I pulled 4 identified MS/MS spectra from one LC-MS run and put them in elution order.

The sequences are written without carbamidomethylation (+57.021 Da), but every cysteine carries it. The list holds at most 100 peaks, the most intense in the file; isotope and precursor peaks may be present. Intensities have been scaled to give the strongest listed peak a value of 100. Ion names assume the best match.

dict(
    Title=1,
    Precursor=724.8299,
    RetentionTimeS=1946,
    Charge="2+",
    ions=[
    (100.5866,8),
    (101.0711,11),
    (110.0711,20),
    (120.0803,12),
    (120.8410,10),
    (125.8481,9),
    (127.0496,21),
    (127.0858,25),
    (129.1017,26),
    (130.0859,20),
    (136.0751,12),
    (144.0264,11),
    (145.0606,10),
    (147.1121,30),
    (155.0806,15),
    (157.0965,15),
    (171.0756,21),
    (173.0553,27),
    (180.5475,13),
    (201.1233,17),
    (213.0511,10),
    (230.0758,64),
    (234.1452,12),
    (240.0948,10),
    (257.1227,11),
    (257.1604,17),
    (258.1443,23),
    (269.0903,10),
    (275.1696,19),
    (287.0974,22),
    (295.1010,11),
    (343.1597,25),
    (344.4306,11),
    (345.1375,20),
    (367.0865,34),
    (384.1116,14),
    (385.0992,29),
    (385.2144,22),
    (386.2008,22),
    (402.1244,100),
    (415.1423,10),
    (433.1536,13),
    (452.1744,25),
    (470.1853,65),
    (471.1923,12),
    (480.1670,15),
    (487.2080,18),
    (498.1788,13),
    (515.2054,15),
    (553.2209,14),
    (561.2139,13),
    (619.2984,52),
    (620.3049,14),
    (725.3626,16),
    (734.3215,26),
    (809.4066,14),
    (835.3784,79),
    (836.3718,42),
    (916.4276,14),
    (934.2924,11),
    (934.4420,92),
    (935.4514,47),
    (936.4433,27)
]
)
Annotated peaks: 147.1121 -> y1, 275.1696 -> y2, 619.2984 -> y5, 734.3215 -> y6, 835.3784 -> y7, 934.4420 -> y8, 173.0553 -> b2, 287.0974 -> b3, 402.1244 -> b4, 515.2054 -> b5, 129.1017 -> y1-H2O, 130.0859 -> y1-NH3, 257.1604 -> y2-H2O, 258.1443 -> y2-NH3, 385.2144 -> y3-H2O, 386.2008 -> y3-NH3, 916.4276 -> y8-H2O, 269.0903 -> b3-H2O, 384.1116 -> b4-H2O, 385.0992 -> b4-NH3, 498.1788 -> b5-NH3, 145.0606 -> a2, 201.1233 -> int(VT), 230.0758 -> int(DN), 257.1227 -> int(QQ), 343.1597 -> int(NDI), 345.1375 -> int(SEQ), 433.1536 -> int(TDSE), 101.0711 -> imm Q, 620.3049 -> y5 isotope, 935.4514 -> y8 isotope
Ranking:
1. GDNDIVTDSEQQK (very strong, 99%)
Calculated mass: 1447.6427 Da
Bonds covered: 9 of 12

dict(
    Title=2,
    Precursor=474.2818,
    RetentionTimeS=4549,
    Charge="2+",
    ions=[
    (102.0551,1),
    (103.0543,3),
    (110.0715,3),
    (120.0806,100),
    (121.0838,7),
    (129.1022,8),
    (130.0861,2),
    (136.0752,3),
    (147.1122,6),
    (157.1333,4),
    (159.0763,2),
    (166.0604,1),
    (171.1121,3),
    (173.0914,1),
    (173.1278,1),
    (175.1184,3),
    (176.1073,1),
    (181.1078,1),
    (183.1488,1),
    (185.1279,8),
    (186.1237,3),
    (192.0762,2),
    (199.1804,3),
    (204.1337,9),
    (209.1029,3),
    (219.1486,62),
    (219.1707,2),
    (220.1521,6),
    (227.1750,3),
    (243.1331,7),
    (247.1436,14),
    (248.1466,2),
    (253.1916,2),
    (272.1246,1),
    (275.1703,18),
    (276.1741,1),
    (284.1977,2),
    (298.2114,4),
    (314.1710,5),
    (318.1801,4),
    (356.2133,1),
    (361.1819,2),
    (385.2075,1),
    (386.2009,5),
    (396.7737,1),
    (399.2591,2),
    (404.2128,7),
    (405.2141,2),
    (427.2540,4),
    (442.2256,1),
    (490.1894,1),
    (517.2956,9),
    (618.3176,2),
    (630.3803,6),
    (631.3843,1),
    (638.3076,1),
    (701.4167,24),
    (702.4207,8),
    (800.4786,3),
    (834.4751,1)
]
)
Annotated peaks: 147.1122 -> y1, 204.1337 -> y2, 275.1703 -> y3, 404.2128 -> y4, 517.2956 -> y5, 630.3803 -> y6, 701.4167 -> y7, 800.4786 -> y8, 247.1436 -> b2, 318.1801 -> b3, 129.1022 -> y1-H2O, 130.0861 -> y1-NH3, 186.1237 -> y2-H2O, 386.2009 -> y4-H2O, 219.1486 -> a2, 157.1333 -> int(AL-CO), 171.1121 -> int(VA), 185.1279 -> int(AL), 199.1804 -> int(LL-CO), 227.1750 -> int(LL), 243.1331 -> int(LE), 284.1977 -> int(VAL), 298.2114 -> int(ALL), 314.1710 -> int(LEA), 427.2540 -> int(ALLE), 102.0551 -> imm E, 120.0806 -> imm F, 121.0838 -> imm F isotope, 220.1521 -> a2 isotope, 248.1466 -> b2 isotope, 276.1741 -> y3 isotope, 405.2141 -> y4 isotope, 631.3843 -> y6 isotope, 702.4207 -> y7 isotope
Ranking:
1. FVALLEAGK (very strong, 99%)
Calculated mass: 946.5488 Da
Bonds covered: 8 of 8

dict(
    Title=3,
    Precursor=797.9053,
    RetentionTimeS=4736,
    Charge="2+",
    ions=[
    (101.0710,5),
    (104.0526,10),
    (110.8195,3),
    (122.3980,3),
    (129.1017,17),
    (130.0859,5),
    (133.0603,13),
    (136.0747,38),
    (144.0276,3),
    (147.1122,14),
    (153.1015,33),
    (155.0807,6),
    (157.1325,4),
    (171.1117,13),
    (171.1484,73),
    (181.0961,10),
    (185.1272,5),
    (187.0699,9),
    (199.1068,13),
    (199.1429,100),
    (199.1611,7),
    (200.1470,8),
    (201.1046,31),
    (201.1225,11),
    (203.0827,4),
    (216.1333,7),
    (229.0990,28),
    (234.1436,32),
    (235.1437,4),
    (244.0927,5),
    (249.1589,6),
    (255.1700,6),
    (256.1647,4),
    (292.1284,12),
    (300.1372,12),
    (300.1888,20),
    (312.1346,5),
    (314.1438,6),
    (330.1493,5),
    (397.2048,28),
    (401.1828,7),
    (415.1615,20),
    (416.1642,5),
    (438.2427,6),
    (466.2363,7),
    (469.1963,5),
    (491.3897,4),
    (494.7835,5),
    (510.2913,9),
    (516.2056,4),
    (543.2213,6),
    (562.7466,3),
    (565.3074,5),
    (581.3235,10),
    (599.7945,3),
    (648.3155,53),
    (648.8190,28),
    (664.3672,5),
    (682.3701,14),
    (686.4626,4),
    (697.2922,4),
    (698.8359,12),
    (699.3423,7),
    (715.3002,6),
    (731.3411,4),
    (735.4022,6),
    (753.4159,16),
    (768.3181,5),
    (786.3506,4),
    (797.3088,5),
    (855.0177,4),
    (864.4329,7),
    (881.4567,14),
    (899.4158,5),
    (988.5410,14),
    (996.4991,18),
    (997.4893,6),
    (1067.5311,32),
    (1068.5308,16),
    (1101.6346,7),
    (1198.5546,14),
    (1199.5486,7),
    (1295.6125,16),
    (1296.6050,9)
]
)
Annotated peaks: 147.1122 -> y1, 234.1436 -> y2, 397.2048 -> y3, 510.2913 -> y4, 581.3235 -> y5, 682.3701 -> y6, 753.4159 -> y7, 881.4567 -> y8, 996.4991 -> y9, 1067.5311 -> y10, 1198.5546 -> y11, 599.7945 -> y11++, 1295.6125 -> y12, 648.3155 -> y12++, 698.8359 -> y13++, 199.1429 -> b2, 300.1888 -> b3, 129.1017 -> y1-H2O, 130.0859 -> y1-NH3, 216.1333 -> y2-H2O, 664.3672 -> y6-H2O, 735.4022 -> y7-H2O, 864.4329 -> y8-NH3, 171.1484 -> a2, 157.1325 -> int(AL-CO), 171.1117 -> int(TP-CO), 181.0961 -> int(TP-H2O), 185.1272 -> int(AL), 187.0699 -> int(AD), 199.1068 -> int(TP), 201.1046 -> int(PM-CO), 201.1225 -> int(VT), 203.0827 -> int(MA), 229.0990 -> int(PM), 244.0927 -> int(DQ), 300.1372 -> int(PMA), 401.1828 -> int(TPMA), 415.1615 -> int(PMAD), 543.2213 -> int(PMADQ), 101.0710 -> imm Q, 104.0526 -> imm M, 136.0747 -> imm Y, 200.1470 -> b2 isotope, 416.1642 -> int(PMAD) isotope, 648.8190 -> y12++ isotope, 699.3423 -> y13++ isotope, 1068.5308 -> y10 isotope, 1199.5486 -> y11 isotope, 1296.6050 -> y12 isotope
Ranking:
1. VVTPMADQATALYSK (very strong, 99%)
Calculated mass: 1593.8072 Da
Bonds covered: 13 of 14

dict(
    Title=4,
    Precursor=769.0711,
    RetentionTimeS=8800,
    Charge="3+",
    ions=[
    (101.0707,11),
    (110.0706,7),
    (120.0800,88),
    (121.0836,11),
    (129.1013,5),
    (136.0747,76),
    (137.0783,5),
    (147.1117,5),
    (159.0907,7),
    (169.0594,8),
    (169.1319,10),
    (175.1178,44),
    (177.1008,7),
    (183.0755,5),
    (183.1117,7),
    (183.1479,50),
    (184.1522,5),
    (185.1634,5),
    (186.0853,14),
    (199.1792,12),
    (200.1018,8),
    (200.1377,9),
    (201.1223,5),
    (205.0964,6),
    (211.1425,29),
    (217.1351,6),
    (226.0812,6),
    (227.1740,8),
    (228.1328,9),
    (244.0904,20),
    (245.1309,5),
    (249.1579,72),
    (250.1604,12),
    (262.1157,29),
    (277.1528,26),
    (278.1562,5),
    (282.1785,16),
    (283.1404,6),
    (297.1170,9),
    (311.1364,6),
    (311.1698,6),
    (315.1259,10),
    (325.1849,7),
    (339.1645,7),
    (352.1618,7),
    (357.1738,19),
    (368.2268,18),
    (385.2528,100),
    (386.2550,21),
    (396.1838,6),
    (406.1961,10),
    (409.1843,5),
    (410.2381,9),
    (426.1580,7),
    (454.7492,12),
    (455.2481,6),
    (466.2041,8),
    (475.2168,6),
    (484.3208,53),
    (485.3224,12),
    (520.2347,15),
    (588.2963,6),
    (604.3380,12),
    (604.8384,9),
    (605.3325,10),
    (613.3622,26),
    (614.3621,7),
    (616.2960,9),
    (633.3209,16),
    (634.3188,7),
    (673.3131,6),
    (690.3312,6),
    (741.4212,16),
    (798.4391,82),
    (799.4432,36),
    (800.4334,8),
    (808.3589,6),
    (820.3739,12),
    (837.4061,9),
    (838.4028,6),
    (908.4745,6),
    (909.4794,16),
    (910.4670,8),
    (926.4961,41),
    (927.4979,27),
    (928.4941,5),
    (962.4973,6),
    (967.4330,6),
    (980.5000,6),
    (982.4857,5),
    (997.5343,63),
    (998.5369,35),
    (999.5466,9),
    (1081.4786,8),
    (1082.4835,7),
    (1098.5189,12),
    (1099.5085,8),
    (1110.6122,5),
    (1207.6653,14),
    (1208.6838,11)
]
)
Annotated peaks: 175.1178 -> y1, 385.2528 -> y3, 484.3208 -> y4, 613.3622 -> y5, 741.4212 -> y6, 798.4391 -> y7, 926.4961 -> y8, 997.5343 -> y9, 1110.6122 -> y10, 1207.6653 -> y11, 604.3380 -> y11++, 277.1528 -> b2, 406.1961 -> b3, 520.2347 -> b4, 633.3209 -> b5, 837.4061 -> b7, 1098.5189 -> b9, 368.2268 -> y3-NH3, 909.4794 -> y8-NH3, 454.7492 -> y8-H2O++, 980.5000 -> y9-NH3, 616.2960 -> b5-NH3, 673.3131 -> b6-NH3, 820.3739 -> b7-NH3, 1081.4786 -> b9-NH3, 249.1579 -> a2, 177.1008 -> int(GF-CO), 183.1479 -> int(PL-CO), 186.0853 -> int(QG), 200.1018 -> int(AQ), 200.1377 -> int(NI-CO), 205.0964 -> int(GF), 211.1425 -> int(PL), 226.0812 -> int(EN-H2O), 228.1328 -> int(NI), 244.0904 -> int(EN), 262.1157 -> int(FN), 282.1785 -> int(PLA), 297.1170 -> int(GQE-H2O), 315.1259 -> int(GQE), 325.1849 -> int(NPL), 339.1645 -> int(IEN-H2O), 352.1618 -> int(GFF), 357.1738 -> int(IEN), 409.1843 -> int(FFN), 410.2381 -> int(PLAQ), 466.2041 -> int(GFFN), 101.0707 -> imm Q, 120.0800 -> imm F, 136.0747 -> imm Y, 121.0836 -> imm F isotope, 137.0783 -> imm Y isotope, 184.1522 -> int(PL-CO) isotope, 250.1604 -> a2 isotope, 278.1562 -> b2 isotope, 386.2550 -> y3 isotope, 455.2481 -> y8-H2O++ isotope, 485.3224 -> y4 isotope, 604.8384 -> y11++ isotope, 614.3621 -> y5 isotope, 634.3188 -> b5 isotope, 799.4432 -> y7 isotope, 838.4028 -> b7 isotope, 927.4979 -> y8 isotope, 928.4941 -> y8 2nd isotope, 998.5369 -> y9 isotope, 999.5466 -> y9 2nd isotope, 1082.4835 -> b9-NH3 isotope
Ranking:
1. YIENIGFFNPLAQGQEVPLR (very strong, 99%)
Calculated mass: 2304.1903 Da
Bonds covered: 15 of 19

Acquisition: Proteins were digested with trypsin. Spectra were recorded on Q Exactive using HCD fragmentation.